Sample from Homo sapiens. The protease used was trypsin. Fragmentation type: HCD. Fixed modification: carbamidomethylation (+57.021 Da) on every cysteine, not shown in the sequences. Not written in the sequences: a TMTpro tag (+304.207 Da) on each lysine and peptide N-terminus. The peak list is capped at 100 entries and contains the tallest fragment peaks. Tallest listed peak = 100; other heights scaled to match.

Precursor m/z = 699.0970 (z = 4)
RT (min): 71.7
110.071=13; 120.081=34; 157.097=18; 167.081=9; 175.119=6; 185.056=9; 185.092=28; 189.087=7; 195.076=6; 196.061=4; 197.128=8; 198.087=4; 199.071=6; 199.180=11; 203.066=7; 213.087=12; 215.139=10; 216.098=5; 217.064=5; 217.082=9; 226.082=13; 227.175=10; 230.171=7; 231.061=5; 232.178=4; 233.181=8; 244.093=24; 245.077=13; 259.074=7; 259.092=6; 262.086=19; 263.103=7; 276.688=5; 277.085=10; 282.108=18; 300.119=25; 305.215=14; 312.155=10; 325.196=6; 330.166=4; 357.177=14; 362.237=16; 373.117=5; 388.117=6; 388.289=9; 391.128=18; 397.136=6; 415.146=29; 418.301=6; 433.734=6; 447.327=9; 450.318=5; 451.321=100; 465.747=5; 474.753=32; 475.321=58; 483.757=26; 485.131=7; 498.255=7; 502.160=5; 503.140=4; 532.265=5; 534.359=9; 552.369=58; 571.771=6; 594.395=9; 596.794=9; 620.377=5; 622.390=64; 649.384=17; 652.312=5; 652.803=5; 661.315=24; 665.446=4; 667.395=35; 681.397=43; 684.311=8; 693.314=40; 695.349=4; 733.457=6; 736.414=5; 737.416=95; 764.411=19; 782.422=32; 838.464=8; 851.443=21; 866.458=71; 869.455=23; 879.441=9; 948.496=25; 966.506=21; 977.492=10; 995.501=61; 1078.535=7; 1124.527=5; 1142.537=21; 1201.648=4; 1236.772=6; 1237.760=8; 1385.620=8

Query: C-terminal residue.
Lysine, K.

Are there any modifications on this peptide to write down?
Yes - oxidation on M7.

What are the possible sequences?
GLFDEEM(ox)NEILTDPSDDTK - 99%

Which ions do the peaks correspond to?
imm F at 120.08; internal PS-CO at 157.10; internal PS-H2O at 167.08; internal SD-H2O at 185.06; internal PS at 185.09; internal TD-CO at 189.09; internal LT-H2O at 197.13; internal TD-H2O at 199.07; internal IL-CO at 199.18; internal SD at 203.07; internal DP at 213.09; internal LT at 215.14; internal NE-CO at 216.10; internal TD at 217.08; internal NE-H2O at 226.08; internal IL at 227.18; internal DD at 231.06; internal NE at 244.09; internal DE at 245.08; internal EM(ox)-H2O at 259.07; internal EE at 259.09; internal M(ox)N at 262.09; internal FD at 263.10; y2++ at 276.69; internal EM(ox) at 277.09; internal DPS-H2O at 282.11; internal DPS at 300.12; whole tag at 305.22; internal LTD-H2O at 312.16; y3-H2O++ at 325.20; internal LTD at 330.17; internal NEI at 357.18; b1 at 362.24; internal EM(ox)N-H2O at 373.12; internal EM(ox)N at 391.13; internal DPSD at 415.15; a2 at 447.33; y1 at 451.32; y6-H2O++ at 474.75; b2 at 475.32; y6++ at 483.76; y7-H2O++ at 532.27; y2-H2O at 534.36; y2 at 552.37; a3 at 594.40; b3 at 622.39; y3-H2O at 649.38; y3 at 667.40; b4 at 737.42; y4-H2O at 764.41; y4 at 782.42; a5 at 838.46; y5-H2O at 851.44; b5 at 866.46; y5 at 869.46; y6-H2O at 948.50; y6 at 966.51; b6-H2O at 977.49; b6 at 995.50; b7-CH4SO at 1078.54; b7-H2O at 1124.53; b7 at 1142.54; b9 at 1385.62

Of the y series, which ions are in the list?
y1, y2, y3, y4, y5 and y6.

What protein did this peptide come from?
Plectin (PLEC, Q15149), residues 4207 to 4225.

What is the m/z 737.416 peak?
The m/z 737.416 peak is b4, meaning the first 4 residues (GLFD), charge 1+.